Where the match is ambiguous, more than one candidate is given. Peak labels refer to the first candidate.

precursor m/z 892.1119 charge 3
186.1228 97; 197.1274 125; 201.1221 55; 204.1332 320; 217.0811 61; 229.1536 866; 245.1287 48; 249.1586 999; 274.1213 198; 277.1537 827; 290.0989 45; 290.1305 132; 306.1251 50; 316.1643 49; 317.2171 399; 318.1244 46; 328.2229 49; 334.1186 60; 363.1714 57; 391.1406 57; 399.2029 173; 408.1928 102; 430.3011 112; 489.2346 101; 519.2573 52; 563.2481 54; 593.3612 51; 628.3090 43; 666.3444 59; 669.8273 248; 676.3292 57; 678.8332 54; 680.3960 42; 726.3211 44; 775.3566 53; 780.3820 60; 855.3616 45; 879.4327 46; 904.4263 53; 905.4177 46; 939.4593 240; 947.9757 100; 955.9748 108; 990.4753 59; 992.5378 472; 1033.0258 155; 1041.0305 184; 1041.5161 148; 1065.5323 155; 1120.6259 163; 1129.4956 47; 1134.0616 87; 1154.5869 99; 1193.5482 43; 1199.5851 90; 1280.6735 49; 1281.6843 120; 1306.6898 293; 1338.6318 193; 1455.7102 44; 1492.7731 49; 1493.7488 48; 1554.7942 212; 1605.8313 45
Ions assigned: {"204.13": "y2+ +GK", "317.22": "y3+ +I", "430.30": "y4+ +I", "593.36": "y5+ +Y", "680.40": "y6+ +S", "992.54": "y9+ +PNT", "1120.63": "y10+ +K", "1306.69": "y12+ +GE", "1492.77": "y13+ +W", "947.98": "y17++", "1033.03": "y19++ +GL", "1199.59": "y21++ +M[+15.9949]W", "277.15": "b2+ +YL", "186.12": "y2-H2O+", "939.46": "y17-NH3++", "249.16": "a2+", "201.12": "int(LS)", "290.10": "int(SSD)", "306.13": "int(M[+15.9949]W-CO)", "334.12": "int(M[+15.9949]W)", "391.14": "int(M[+15.9949]WG)", "676.33": "int(PNTSYI)"}
First choice: YLM[+15.9949]WGLSSDLWGEKPNTSYIIGK, 0.50 / YLMW[+15.9949]GLSSDLWGEKPNTSYIIGK, 0.45
Neutral mass: 2673.314 Da

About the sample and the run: The digesting enzyme was trypsin. Acquired on Q Exactive Plus.